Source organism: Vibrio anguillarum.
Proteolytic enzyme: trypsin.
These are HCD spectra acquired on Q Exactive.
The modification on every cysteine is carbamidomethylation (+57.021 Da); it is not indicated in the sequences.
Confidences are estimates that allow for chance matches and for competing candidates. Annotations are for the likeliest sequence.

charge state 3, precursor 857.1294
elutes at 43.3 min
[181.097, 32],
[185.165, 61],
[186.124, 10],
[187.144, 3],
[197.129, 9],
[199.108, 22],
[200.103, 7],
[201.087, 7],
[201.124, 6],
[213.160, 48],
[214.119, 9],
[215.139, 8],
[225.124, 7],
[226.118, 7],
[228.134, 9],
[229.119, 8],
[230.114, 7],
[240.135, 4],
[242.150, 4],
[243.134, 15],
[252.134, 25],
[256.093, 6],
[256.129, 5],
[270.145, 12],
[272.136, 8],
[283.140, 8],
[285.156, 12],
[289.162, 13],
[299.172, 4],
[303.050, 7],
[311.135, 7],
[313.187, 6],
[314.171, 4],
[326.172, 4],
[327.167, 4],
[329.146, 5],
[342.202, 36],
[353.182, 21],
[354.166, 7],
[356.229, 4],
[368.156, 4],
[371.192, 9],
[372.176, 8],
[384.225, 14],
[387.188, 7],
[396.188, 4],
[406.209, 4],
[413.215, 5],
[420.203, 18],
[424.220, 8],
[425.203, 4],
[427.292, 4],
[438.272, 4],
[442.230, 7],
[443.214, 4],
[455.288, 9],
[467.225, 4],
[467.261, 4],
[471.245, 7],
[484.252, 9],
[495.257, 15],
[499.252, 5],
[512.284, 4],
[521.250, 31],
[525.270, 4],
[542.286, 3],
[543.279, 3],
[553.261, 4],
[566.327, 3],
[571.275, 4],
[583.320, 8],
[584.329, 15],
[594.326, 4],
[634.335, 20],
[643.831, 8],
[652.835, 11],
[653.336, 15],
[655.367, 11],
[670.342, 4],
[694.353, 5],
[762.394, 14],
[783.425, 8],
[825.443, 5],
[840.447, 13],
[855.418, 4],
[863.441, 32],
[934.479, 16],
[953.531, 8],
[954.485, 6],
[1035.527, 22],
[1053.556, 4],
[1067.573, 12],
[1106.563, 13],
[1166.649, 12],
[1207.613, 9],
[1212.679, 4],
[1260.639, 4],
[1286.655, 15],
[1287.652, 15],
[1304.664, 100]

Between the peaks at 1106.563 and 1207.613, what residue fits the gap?
That is a gap of 101.050, so it matches threonine (T) (residue mass 101.048).

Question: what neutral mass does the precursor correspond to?
2568.366 Da, which is the difference m/z − 1.00728 multiplied by 3.

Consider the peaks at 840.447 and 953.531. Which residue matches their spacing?
Taking the difference yields 113.084, in agreement with leucine or isoleucine (L/I), residue mass 113.084.

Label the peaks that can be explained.
289.162 (y2 +NR), 420.203 (y3 +M), 521.250 (y4 +T), 634.335 (y5 +L), 762.394 (y6 +Q), 863.441 (y7 +T), 934.479 (y8 +A), 1035.527 (y9 +T), 1106.563 (y10 +A), 1207.613 (y11 +T), 1304.664 (y12 +P), 652.835 (y12(2+)), 213.160 (b2 +LV), 342.202 (b3 +E), 455.288 (b4 +L), 584.329 (b5 +E), 655.367 (b6 +A), 783.425 (b7 +Q), 840.447 (b8 +G), 953.531 (b9 +L), 1067.573 (b10 +N), 1166.649 (b11 +V), 272.136 (y2-NH3), 1286.655 (y12-H2O), 643.831 (y12-H2O(2+)), 185.165 (a2), 427.292 (a4), 181.097 (internal PT-H2O), 186.124 (internal NV-CO), 187.144 (internal LT-CO), 197.129 (internal VP), 199.108 (internal PT), 200.103 (internal AQ), 201.087 (internal EA), 201.124 (internal VE-CO), 214.119 (internal NV), 215.139 (internal LT), 225.124 (internal EL-H2O), 228.134 (internal LN), 229.119 (internal VE), 230.114 (internal TQ), 242.150 (internal QL), 243.134 (internal EL), 252.134 (internal PTA-H2O), 270.145 (internal PTA), 285.156 (internal GLN), 299.172 (internal QGL), 311.135 (internal EAQ-H2O), 313.187 (internal NVV), 314.171 (internal LEA), 329.146 (internal EAQ), 354.166 (internal ELE-H2O), 371.192 (internal PTAT), 372.176 (internal ELE), 384.225 (internal GLNV), 413.215 (internal QGLN), 442.230 (internal LEAQ), 443.214 (internal ELEA), 471.245 (internal VELE), 543.279 (internal PTATAT), 653.336 (y12(2+)+i), 1287.652 (y12-H2O+i)

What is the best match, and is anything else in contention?
LVELEAQGLNVVPTATATQLTMNR - almost certain